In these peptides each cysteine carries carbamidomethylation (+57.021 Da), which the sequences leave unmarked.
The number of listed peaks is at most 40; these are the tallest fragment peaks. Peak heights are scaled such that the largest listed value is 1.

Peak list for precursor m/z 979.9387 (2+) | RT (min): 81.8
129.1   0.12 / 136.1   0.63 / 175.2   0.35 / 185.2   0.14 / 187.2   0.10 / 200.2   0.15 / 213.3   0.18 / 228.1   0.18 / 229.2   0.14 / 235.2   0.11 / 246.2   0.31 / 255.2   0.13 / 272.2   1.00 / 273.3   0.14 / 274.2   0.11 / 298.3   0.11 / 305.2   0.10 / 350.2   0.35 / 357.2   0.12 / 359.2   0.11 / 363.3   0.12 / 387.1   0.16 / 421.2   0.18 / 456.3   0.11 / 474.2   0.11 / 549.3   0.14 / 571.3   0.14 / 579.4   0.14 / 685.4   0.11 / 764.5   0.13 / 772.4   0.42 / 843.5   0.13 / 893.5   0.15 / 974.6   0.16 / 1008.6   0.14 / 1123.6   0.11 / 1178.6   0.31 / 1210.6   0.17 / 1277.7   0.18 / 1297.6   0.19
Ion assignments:
mz,ion
136.1,imm. Y
175.2,y1
187.2,b2
350.2,b3
421.2,b4
549.3,b5
579.4,y5
764.5,y7
893.5,y8
1008.6,y9
1123.6,y10
1178.6,b11-NH3
1210.6,y11
1297.6,y12
Proposed sequence: DAYAQLSSDDENASFAVR [99%]
PTMs: none; Formula: C82H123N23O33; Theoretical neutral mass: 1957.8654 Da; Precursor mass error: -1.3 ppm; Cleavages seen: 12 of 17

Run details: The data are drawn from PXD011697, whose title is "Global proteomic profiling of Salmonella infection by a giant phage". Sample conditions: organism: Salmonella enterica serovar Typhimurium; material: cells; medium: M9CA medium with glucose. Digest: trypsin. Instrument | Orbitrap Fusion Lumos. Low-resolution MS/MS; allow 0.5 m/z on fragment masses.